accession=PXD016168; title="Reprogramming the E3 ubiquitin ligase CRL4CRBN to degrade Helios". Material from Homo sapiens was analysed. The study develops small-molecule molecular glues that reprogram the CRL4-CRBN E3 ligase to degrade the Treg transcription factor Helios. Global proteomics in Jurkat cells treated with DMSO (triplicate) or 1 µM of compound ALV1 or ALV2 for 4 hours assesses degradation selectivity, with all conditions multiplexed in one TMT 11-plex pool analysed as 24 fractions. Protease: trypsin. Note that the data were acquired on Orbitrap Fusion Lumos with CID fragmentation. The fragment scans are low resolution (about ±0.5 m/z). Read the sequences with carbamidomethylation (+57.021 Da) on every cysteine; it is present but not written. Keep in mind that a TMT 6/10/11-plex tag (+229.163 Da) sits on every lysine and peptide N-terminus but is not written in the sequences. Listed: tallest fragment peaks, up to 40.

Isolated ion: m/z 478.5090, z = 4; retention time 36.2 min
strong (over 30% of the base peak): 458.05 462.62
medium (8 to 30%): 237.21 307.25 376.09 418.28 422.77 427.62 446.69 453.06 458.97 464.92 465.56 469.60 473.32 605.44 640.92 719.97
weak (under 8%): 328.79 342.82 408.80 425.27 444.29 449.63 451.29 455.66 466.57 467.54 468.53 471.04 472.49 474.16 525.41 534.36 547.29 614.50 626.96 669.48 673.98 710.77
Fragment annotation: 376.09 (y1 +K), 473.32 (y2 +P), 237.21 (y2^2), 534.36 (y7^2), 547.29 (b3 +VAM[Oxidation]), 422.77 (b5^2 +HC), 640.92 (b8^2 +LWH), 427.62 (b8^3), 446.69 (b9^3 +G), 719.97 (b10^2 +T), 474.16 (y2+i)
Suggested sequence: VAM[Oxidation]HCLWHGTPK
Estimated confidence: 99%
Modified residues: oxidation on M3
Molecular formula: C80[13C]8H137N21[15N]2O20S2
Calculated monoisotopic mass: 1910.0061 Da
Mass error: +0.4 ppm
Explained intensity: 28%
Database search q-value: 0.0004
From protein: Pumilio homolog 3 (PUM3, Q15397)
Position in protein: 367-378
Species: Homo sapiens
Residues the ladder does not order: V1-M3, H4-C5, L6-H8